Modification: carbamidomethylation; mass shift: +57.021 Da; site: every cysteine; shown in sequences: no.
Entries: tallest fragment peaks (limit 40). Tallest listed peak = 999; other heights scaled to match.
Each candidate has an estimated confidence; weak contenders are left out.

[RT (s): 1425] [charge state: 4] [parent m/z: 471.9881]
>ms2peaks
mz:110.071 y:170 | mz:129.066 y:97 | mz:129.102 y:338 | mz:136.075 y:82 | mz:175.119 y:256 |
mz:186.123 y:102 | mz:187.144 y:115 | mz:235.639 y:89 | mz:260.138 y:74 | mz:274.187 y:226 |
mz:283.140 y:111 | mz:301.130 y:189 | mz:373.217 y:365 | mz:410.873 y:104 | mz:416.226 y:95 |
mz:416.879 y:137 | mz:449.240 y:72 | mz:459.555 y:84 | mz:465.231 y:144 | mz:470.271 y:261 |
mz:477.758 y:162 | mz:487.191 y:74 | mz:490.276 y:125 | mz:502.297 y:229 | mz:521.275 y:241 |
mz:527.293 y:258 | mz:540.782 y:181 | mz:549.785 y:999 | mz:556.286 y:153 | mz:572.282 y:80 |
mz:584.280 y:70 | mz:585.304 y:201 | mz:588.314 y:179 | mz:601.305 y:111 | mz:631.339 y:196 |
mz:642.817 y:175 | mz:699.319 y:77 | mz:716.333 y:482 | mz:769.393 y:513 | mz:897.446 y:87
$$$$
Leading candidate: KTWGQDAGSGKGGQGPPTR [99%]
Modified residues: none
Chemical formula: C79H125N27O27
Calculated mass: 1883.9238 Da
Mass error: -0.3 ppm
Matched intensity: 63%
Cleavages seen: 11 of 18
Taxon: Homo sapiens
Measured neutral mass: 1883.923 Da
Ion assignments: AG internal = 129.066; y1+ = 175.119; GK internal = 186.123; y4++ = 235.639; QGP internal = 283.140; y3+ = 373.217; b3+ = 416.226; y4+ = 470.271; y10++ = 477.758; WGQD internal = 487.191; y11++ = 521.275; y5+ = 527.293; y12-H2O++ = 540.782; y12++ = 549.785; b5-NH3+ = 584.280; y13++ = 585.304; b5+ = 601.305; y14++ = 642.817; b6+ = 716.333; y8+ = 769.393

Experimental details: Sample source (organism): Homo sapiens. The proteins had been digested by trypsin. Frag. method: HCD.